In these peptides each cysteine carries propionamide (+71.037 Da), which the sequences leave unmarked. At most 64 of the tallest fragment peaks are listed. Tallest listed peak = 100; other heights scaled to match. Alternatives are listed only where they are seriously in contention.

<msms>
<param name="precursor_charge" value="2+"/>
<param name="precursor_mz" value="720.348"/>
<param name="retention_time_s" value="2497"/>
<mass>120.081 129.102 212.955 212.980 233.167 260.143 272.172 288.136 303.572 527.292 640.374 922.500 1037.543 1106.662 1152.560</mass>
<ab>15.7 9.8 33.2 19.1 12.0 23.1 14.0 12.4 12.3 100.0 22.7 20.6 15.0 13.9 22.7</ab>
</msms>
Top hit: LCDDGPQLPASPR
Confidence in the match: near certain, 99%
Theoretical neutral mass: 1438.6875 Da; Share of listed intensity explained: 66%; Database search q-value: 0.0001; Protein: Vinexin (SORBS3, A0A3Q1M0U3); Taxon: Bos taurus; Order not fixed by the main ion series: L1-C2, G5-Q7, P9-S11, P12-R13
Assignments:
527.292,y5
260.143,a2
640.374,y6
1152.560,y11
922.500,y9
1037.543,y10
272.172,y2
288.136,b2

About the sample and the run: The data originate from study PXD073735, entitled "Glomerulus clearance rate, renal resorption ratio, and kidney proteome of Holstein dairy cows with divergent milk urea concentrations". The biological material was derived from Bos taurus. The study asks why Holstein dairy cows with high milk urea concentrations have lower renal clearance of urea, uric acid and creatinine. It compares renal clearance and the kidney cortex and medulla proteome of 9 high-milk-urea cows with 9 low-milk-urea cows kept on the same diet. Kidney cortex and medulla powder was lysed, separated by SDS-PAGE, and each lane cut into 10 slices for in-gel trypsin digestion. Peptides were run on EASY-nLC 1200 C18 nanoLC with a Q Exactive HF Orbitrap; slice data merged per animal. Experimental condition: strain: German Holstein; material: kidney cortex and medulla; medium: total mixed ration, 15% crude protein. Enzymatic digestion was performed using trypsin. The instrument was Q Exactive HF.